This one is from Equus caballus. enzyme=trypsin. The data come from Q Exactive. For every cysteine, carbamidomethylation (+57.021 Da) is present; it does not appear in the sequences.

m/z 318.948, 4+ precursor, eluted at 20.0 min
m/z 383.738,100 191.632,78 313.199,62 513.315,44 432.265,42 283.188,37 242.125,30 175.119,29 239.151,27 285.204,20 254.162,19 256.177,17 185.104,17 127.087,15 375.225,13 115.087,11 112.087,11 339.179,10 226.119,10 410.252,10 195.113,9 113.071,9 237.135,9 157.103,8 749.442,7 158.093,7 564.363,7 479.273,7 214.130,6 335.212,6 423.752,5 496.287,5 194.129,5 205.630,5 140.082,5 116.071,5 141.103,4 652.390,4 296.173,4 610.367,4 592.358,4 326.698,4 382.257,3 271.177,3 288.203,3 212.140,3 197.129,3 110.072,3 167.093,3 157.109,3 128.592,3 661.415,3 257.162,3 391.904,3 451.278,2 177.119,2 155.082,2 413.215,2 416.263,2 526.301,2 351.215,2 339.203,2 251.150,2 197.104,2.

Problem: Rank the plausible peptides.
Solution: VRGPPPRPQLR (0.99)

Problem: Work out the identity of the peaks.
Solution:
112.087	Imm-R-NH3
127.087	internal-GP-CO
128.592	b2(2+)
155.082	internal-GP
157.103	b3(2+)
157.109	y1-H2O
158.093	y1-NH3
175.119	y1
195.113	internal-PP
205.630	b4(2+)
214.130	internal-RG
226.119	internal-PQ
239.151	b2-NH3
254.162	internal-PR
256.177	b2
257.162	y4(2+)
271.177	y2-NH3
285.204	a3
288.203	y2
296.173	b3-NH3
313.199	b3
326.698	y5-NH3(2+)
335.212	y5(2+)
339.203	internal-PQL
351.215	internal-PPR
375.225	y6-NH3(2+)
382.257	a4
383.738	y6(2+)
391.904	y10(3+)
410.252	b4
416.263	y3
423.752	y7-NH3(2+)
432.265	y7(2+)
479.273	internal-PRPQ
496.287	y4-NH3
513.315	y4
592.358	internal-PRPQL
652.390	y5-NH3
749.442	y6-NH3